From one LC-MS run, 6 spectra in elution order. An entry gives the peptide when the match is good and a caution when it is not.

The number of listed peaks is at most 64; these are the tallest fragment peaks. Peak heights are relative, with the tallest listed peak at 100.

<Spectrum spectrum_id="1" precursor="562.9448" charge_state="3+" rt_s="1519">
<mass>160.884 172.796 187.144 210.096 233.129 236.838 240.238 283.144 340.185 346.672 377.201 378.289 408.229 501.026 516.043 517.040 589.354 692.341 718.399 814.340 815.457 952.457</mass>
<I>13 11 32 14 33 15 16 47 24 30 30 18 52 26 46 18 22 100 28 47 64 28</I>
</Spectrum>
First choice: NKNQEEEPELVTEK
Confidence in the match: fairly confident
Error: +1.0 ppm
Order not shown by the fragments: N1-E7, L10-V11, T12-K14
Ions assigned:
340.19 → PEL internal
377.20 → y(3)
408.23 → y(7)++
589.35 → y(5)
718.40 → y(6)
815.46 → y(7)

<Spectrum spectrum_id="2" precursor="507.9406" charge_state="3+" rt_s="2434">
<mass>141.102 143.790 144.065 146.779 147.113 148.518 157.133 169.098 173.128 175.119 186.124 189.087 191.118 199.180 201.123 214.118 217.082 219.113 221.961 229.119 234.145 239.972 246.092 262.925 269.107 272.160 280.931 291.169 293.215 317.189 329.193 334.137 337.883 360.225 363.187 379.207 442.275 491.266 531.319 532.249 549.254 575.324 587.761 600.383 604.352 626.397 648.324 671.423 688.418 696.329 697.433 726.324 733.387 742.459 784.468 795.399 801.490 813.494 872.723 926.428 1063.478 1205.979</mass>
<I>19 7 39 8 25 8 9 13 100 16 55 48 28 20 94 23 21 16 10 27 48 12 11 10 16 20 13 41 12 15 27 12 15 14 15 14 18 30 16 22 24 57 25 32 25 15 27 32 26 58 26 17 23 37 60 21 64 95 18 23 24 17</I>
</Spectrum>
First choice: no confident match

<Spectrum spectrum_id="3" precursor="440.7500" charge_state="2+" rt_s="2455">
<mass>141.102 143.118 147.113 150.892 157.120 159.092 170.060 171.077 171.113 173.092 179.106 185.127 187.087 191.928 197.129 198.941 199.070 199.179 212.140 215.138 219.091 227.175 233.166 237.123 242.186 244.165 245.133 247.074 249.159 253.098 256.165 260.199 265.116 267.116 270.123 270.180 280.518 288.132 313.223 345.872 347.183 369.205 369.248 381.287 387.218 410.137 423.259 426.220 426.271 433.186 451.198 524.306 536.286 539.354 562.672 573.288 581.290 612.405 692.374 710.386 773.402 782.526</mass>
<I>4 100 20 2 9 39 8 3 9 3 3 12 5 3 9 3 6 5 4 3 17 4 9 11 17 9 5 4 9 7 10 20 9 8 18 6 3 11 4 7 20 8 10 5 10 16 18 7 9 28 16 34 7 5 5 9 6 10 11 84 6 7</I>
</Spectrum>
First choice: GIWTYIK
Confidence in the match: fairly confident
Error: +0.0 ppm
Order not shown by the fragments: G1-I2
Ions assigned:
143.12 → a(2)
147.11 → y(1)
159.09 → Imm-W
171.11 → b(2)
237.12 → TY-CO internal
242.19 → y(2)-H2O
260.20 → y(2)
265.12 → TY internal
270.12 → WT-H2O internal
288.13 → WT internal
347.18 → y(5)-NH3++
423.26 → y(3)
433.19 → WTY-H2O internal
451.20 → WTY internal
524.31 → y(4)
692.37 → y(5)-H2O
710.39 → y(5)

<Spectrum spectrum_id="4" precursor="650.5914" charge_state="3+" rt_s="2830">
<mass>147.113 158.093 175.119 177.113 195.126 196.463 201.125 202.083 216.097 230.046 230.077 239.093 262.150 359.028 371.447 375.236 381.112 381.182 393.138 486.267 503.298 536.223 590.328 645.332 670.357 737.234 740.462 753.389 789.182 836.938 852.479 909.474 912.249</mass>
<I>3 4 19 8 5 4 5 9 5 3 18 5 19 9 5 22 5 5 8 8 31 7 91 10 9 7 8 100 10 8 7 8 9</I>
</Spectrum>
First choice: no confident match

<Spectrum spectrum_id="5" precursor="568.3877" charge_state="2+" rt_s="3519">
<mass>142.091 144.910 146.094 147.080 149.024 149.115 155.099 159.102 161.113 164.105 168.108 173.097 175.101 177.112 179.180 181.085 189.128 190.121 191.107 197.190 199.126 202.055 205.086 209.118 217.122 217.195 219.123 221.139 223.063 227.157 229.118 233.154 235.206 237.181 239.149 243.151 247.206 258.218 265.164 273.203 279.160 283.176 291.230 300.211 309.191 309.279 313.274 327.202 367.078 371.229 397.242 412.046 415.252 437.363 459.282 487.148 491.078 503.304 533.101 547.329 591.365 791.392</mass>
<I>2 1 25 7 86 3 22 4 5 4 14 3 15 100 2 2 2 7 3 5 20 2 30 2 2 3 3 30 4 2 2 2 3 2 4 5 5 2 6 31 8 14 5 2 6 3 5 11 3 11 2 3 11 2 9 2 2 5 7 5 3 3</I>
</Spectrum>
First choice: unknown

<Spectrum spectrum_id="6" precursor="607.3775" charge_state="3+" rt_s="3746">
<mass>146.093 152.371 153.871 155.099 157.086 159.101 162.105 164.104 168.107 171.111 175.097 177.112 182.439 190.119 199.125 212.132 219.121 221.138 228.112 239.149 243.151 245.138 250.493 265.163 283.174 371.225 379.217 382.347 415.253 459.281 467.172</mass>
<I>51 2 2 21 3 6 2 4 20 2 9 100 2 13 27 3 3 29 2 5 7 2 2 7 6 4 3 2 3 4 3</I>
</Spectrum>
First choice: not identified

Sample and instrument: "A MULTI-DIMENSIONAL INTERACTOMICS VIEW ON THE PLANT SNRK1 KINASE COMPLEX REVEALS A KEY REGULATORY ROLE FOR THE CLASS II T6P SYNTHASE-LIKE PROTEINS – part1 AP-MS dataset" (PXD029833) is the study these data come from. The origin of the sample is Arabidopsis thaliana. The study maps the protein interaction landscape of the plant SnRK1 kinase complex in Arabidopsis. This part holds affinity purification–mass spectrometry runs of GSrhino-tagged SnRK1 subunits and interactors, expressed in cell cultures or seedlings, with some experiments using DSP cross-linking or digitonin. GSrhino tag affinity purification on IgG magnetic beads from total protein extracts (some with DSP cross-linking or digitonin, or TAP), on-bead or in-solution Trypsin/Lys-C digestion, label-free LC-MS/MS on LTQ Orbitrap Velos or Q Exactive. Proteolytic enzyme: trypsin.